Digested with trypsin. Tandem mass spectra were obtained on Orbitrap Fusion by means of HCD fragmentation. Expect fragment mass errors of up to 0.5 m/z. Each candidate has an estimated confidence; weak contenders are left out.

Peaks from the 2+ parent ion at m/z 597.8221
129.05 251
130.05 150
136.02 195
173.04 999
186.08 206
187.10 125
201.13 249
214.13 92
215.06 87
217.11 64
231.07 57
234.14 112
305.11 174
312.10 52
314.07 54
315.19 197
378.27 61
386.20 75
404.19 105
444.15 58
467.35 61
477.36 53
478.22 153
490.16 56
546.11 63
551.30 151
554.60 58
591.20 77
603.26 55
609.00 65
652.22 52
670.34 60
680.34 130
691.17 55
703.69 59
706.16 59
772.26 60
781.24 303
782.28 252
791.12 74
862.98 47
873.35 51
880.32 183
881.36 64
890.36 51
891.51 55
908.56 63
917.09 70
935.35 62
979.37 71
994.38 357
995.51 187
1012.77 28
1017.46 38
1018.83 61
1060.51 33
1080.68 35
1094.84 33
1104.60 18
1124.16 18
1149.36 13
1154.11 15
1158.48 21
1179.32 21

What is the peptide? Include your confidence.
TVNVTEFVASK (confidence 0.99)

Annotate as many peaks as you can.
a2 173.04
y9 994.38
y7 781.24
y1-H2O 129.05
b2 201.13
b3 315.19
y9 iso1 995.51
y8 880.32
y3 305.11
y5 551.30
y6 680.34
y2 234.14
y4 404.19
y8 iso1 881.36
y2-NH3 217.11
b8-NH3 873.35
b8 890.36

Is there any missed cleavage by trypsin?
None.

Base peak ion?
The peak at m/z 173.04 is assigned to a2, which represents the first 2 residues (TV), charge 1+, minus CO.

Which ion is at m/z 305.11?
Peak m/z 305.11 -> y3: the last 3 residues (ASK), charge 1+.